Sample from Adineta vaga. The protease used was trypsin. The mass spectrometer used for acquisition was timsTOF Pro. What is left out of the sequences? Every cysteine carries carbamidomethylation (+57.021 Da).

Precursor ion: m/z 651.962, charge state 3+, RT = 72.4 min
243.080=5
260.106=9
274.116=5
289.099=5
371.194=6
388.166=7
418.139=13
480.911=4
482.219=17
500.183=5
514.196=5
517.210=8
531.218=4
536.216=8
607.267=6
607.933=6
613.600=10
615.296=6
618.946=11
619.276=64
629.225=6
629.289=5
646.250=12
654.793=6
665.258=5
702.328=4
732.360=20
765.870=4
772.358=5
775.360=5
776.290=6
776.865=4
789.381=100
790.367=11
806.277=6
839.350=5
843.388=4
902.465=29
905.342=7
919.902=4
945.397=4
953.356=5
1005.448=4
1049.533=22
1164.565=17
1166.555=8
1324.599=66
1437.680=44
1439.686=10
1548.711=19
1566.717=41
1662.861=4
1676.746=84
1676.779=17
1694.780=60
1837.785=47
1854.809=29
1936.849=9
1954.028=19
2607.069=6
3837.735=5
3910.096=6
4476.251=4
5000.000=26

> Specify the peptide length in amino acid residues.
The peptide is 15 residues long.

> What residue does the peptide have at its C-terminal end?
R, arginine.

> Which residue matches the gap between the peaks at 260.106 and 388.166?
The separation is 128.060, consistent with glutamine (Q) at residue mass 128.059.

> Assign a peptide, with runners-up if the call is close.
VCQELCDFLGIHCFR
Confidence in the match: 99%

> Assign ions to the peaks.
482.219 y3
619.276 y4
732.360 y5
789.381 y6
902.465 y7
1049.533 y8
1164.565 y9
1324.599 y10
1437.680 y11
1566.717 y12
1694.780 y13
1854.809 y14
618.946 y14^3
260.106 b2
388.166 b3
517.210 b4
905.342 b7
772.358 y6-NH3
1548.711 y12-H2O
1676.779 y13-H2O
1837.785 y14-NH3
500.183 b4-NH3
289.099 CQ internal
371.194 QEL internal
418.139 CQE internal
536.216 LCDF internal